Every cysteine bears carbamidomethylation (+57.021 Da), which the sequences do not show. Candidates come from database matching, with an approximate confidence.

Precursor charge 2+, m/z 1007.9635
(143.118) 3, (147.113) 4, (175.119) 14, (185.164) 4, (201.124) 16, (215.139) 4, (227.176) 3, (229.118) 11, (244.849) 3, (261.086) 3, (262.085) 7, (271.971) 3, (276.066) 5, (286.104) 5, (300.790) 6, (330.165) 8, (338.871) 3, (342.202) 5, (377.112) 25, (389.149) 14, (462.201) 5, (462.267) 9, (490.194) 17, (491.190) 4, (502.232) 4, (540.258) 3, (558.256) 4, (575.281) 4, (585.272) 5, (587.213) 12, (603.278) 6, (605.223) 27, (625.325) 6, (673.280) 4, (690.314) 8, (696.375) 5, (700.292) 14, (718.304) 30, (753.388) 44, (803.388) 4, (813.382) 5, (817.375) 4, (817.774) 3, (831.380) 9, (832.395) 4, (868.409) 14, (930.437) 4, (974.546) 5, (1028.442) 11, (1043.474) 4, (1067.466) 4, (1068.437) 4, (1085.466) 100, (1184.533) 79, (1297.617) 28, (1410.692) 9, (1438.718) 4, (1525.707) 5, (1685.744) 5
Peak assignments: y1 = 175.119 | a2 = 201.124 | int. IT = 215.139 | int. LI = 227.176 | b2 = 229.118 | int. TC = 262.085 | int. CD = 276.066 | b3 = 330.165 | int. DLI = 342.202 | int. TCD = 377.112 | int. CDL = 389.149 | a4 = 462.201 | y4 = 462.267 | b4 = 490.194 | int. CDLI = 502.232 | b5-18 = 587.213 | b5 = 605.223 | y5 = 625.325 | a6 = 690.314 | y6 = 696.375 | b6-18 = 700.292 | b6 = 718.304 | y7 = 753.388 | b7-18 = 813.382 | b7 = 831.380 | y8 = 868.409 | y9 = 1028.442 | y10-18 = 1067.466 | y10-17 = 1068.437 | y10 = 1085.466 | y11 = 1184.533 | y12 = 1297.617 | y13 = 1410.692 | y14 = 1525.707 | y15 = 1685.744
Candidates:
1. DITCDLIVGCDGAYSTVR 99%
Mods: only the fixed ones
Formula: C83H135N23O31S2
Monoisotopic mass: 2013.9136 Da
Mass error: -0.6 ppm
Share of listed intensity explained: 85%
Cleavages seen: 14 of 17
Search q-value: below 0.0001
Protein match: Kynurenine 3-monooxygenase (Kmo, O88867)
Protein's organism: Rattus norvegicus
Precursor neutral mass: 2013.912 Da

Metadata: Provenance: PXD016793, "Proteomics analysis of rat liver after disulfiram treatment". The sample originates from Rattus norvegicus. Sample conditions: strain: Sprague-Dawley; material: liver; treatment: disulfiram; dose: 100 mg/kg body weight; medium: standard diet; time: 12 weeks. The digesting enzyme was trypsin. Mass spectrometer Q Exactive, fragmentation HCD.